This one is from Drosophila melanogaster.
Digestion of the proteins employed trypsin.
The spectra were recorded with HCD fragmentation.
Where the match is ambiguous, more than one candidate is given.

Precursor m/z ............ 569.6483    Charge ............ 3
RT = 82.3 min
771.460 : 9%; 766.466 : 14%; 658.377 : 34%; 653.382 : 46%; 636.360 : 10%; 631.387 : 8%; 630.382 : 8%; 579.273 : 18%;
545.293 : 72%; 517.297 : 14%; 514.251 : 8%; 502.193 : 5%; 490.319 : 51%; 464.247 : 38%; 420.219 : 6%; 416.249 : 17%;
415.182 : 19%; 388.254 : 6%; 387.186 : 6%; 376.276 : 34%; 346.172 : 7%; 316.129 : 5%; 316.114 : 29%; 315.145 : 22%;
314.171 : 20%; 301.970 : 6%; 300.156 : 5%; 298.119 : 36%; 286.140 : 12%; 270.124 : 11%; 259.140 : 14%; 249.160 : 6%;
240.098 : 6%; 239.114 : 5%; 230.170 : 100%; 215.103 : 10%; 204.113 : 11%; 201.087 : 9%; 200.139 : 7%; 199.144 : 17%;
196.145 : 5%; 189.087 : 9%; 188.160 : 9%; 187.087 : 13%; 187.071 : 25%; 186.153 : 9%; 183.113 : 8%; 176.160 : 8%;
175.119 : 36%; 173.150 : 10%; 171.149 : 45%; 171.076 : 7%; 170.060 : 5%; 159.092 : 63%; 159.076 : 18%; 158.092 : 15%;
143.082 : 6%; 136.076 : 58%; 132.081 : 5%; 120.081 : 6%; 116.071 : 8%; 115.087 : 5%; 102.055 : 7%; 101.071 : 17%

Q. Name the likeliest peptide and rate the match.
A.
* VVDAEWQILYNK(tmt) (near certain, 99%)

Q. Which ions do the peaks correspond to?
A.
230.170	tag ion
159.092	Imm-W
136.076	Imm-Y
490.319	y2
653.382	y3
171.149	a2
376.276	y1
316.114	internal-DAE
314.171	b3
415.182	internal-VDAE
199.144	b2
101.071	Imm-Q
766.466	y4
286.140	internal-VDA
636.360	y3-17
514.251	b5
102.055	Imm-E
502.193	internal-DAEW

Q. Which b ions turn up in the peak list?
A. b2, b3 and b5.